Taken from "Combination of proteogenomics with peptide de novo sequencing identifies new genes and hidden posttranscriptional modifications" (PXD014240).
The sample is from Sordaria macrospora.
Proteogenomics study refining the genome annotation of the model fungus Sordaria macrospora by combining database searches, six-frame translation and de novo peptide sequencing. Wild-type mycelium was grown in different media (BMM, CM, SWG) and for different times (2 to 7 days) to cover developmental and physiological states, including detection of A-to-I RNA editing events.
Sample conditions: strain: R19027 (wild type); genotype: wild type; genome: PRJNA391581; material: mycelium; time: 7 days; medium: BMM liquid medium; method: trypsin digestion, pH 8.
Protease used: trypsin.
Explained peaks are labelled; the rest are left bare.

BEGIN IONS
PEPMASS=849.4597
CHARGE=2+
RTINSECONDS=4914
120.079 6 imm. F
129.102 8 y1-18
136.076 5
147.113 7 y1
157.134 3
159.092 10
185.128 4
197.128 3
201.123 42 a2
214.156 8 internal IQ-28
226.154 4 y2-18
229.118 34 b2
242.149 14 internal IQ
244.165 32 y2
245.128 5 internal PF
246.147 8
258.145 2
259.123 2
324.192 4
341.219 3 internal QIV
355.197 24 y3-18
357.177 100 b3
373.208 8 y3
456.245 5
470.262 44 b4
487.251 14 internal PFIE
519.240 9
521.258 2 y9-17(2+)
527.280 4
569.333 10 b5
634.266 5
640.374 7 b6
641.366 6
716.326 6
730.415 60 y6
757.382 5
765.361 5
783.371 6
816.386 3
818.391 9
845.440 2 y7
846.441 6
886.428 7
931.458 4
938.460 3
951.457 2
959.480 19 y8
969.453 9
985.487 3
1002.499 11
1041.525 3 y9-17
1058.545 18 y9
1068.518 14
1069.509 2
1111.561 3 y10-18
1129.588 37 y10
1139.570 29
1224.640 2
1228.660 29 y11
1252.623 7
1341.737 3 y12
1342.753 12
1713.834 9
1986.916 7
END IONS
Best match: DIQIVAVNDPFIEPK
Match probability: 0.99
Modifications: none
Precursor error: +0.7 ppm
Intensity explained: 70%
Bond coverage: 11 of 14
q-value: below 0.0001
Protein's organism: Sordaria macrospora
Measured neutral mass: 1696.905 Da
Order not fixed by the main ion series: D1-I2, P10-I12